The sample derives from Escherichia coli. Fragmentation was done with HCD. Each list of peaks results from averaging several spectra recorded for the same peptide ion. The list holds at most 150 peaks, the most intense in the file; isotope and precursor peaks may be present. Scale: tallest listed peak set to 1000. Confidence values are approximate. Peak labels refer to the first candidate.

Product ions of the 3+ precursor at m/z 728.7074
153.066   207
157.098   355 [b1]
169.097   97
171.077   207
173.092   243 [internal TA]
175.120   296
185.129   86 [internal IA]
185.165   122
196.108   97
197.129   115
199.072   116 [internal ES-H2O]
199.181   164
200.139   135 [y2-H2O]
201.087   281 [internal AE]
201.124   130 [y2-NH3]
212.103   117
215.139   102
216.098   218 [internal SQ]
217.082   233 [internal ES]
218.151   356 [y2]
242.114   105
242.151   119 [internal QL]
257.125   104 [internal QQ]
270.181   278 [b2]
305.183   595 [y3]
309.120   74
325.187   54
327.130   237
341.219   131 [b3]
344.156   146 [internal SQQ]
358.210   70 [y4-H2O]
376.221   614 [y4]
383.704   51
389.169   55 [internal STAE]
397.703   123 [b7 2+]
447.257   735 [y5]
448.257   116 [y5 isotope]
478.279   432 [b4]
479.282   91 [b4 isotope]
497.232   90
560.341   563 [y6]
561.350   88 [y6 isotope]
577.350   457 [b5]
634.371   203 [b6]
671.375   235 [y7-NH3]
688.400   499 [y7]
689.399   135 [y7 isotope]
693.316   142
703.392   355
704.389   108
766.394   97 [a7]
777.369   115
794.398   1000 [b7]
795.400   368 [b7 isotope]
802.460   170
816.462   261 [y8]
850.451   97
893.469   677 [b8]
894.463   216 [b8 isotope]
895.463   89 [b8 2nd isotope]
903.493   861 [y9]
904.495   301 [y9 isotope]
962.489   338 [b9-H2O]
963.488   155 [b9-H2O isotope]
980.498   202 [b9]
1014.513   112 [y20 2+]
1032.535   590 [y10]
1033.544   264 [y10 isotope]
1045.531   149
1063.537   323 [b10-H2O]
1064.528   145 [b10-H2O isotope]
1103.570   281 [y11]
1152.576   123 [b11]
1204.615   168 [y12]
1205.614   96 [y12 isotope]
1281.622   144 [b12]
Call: [Carbamyl]-LIAHVGC[Carbamidomethyl]VSTAESQQLAASAK
Estimated probability: 99%
Modified residues: carbamylation on the N-terminus and carbamidomethylation on C7 | Monoisotopic mass: 2183.1005 Da | Protein: N-acetylneuraminate lyase (nanA, P0A6L4) | Taxon: Escherichia coli